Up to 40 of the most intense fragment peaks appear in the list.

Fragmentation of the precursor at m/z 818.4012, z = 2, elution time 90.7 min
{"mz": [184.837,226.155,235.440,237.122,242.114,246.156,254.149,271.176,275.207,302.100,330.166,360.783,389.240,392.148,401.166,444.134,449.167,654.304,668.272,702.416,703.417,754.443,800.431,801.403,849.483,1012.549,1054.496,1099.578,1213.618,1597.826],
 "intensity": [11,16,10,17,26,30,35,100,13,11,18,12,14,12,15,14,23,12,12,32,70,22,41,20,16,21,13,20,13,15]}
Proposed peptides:
1. GTTYNSYFINAEKK | good
Mods: none
Chemical formula: C74H110N18O24
Mass error: -3.8 ppm
Bond coverage: 6 of 13
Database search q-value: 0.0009
Protein: Rubredoxin:oxygen oxidoreductase, putative (CT2285, Q8KA83)
Position in protein: 35-48
Species: Chlorobaculum tepidum
Measured neutral mass: 1634.788 Da
Cleavage: one end was not made by the enzyme
Stretches of unproven order: G1-Y4, I9-E12
Explained peaks: b(3)-H2O = 242.11, y(2) = 275.21, y(6) = 702.42, y(7) = 849.48, y(8) = 1012.55, y(9) = 1099.58, y(10) = 1213.62

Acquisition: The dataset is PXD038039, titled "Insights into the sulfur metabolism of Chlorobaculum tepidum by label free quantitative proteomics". The sample analysed here came from Chlorobaculum tepidum TLS. Recorded for this sample: material: whole cell lysate; time: 40 hours post incubation. Peptides were generated by digestion with trypsin. Fragmentation technique: HCD.